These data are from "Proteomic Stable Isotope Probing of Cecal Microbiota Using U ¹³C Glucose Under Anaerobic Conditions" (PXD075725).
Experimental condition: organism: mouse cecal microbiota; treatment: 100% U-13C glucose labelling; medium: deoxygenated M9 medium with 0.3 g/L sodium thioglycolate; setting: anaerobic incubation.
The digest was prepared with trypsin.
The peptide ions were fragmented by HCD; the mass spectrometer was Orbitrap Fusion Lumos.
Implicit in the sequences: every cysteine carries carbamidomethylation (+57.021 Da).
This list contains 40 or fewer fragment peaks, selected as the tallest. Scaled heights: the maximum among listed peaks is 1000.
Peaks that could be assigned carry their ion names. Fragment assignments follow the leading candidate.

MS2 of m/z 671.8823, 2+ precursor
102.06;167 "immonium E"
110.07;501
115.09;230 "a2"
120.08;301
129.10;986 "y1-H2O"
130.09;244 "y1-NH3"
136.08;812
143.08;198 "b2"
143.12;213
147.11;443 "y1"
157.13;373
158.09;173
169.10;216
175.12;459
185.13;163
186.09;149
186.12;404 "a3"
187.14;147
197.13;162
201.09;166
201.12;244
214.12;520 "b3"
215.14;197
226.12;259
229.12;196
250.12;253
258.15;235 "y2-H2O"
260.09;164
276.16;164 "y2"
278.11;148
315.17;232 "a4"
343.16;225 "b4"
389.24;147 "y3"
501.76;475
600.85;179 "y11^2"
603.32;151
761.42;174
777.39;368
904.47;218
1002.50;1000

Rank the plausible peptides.
AAAEADKIAILEK
Estimated probability: 0.99

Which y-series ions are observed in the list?
y1, y2, y3 and y11.

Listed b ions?
b2, b3 and b4.